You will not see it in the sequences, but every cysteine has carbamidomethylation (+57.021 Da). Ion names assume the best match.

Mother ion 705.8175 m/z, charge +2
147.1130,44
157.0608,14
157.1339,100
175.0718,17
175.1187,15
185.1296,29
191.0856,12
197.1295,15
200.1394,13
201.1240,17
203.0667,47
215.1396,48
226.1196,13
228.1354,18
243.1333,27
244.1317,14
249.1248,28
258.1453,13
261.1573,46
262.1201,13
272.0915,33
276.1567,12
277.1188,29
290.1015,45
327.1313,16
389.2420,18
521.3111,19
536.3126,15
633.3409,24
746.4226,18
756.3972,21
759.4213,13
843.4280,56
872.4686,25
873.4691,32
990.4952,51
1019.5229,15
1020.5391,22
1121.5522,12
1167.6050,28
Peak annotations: [(147.1130, "y1"), (276.1567, "y2"), (389.2420, "y3"), (536.3126, "y4"), (756.3972, "y6"), (843.4280, "y7"), (990.4952, "y8"), (1121.5522, "y9"), (203.0667, "b2"), (290.1015, "b3"), (258.1453, "y2-H2O"), (272.0915, "b3-H2O"), (175.0718, "a2")]
Candidate peptides:
1. SDSMFSGYFLEK [99%]
Mods: none; Elemental formula: C64H91N13O21S; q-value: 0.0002; Observed mass: 1409.620 Da

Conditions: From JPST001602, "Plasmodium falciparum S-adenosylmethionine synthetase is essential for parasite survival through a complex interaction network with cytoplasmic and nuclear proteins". Experimental condition: organism: Plasmodium falciparum; strain: NF54; extract: streptavidin pull-down of biotinylated proteins; method: nanoLC-MS/MS Orbitrap Exploris 480 DDA positive mode. Digestion protease: trypsin. Fragmentation was carried out by HCD.